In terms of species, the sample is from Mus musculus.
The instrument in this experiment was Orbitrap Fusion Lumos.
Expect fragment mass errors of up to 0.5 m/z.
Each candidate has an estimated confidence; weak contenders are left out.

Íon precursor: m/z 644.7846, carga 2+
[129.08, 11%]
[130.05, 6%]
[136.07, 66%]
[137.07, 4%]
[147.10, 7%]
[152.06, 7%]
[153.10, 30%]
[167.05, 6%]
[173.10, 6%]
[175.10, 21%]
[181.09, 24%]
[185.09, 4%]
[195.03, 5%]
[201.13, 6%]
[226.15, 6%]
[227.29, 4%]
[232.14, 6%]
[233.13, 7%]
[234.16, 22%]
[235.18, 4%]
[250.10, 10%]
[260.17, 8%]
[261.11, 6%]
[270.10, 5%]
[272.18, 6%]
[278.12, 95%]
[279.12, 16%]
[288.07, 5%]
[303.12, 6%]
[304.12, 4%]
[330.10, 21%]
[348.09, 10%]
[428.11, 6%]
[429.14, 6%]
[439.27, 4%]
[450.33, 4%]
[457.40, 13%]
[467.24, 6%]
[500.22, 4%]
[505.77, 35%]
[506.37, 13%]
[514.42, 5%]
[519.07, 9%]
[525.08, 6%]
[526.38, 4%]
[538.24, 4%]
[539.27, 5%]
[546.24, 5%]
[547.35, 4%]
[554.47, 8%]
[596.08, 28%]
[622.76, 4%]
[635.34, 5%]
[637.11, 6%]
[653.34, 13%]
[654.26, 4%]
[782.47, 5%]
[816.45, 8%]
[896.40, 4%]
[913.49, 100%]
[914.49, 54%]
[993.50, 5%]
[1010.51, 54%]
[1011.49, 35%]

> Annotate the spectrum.
175.10 (y1+), 467.24 (y3+), 653.34 (y5+), 816.45 (y6+), 913.49 (y7+), 457.40 (y7++), 1010.51 (y8+), 505.77 (y8++), 279.12 (b2+), 635.34 (y5-H2O+), 896.40 (y7-NH3+), 993.50 (y8-NH3+), 181.09 (b2-H3PO4+), 278.12 (b3-H3PO4+), 538.24 (b5-H3PO4+), 348.09 (a3+), 596.08 (parent-H3PO4++), 136.07 (immonium Y), 654.26 (y5+ isotope), 914.49 (y7+ isotope), 1011.49 (y8+ isotope)

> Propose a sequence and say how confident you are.
T[Phospho]PPPYSVYER [0.99]

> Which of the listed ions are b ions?
b2.

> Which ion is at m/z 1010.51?
Assignment for m/z 1010.51: y8+, i.e. the last 8 residues (PPYSVYER), charge 1+.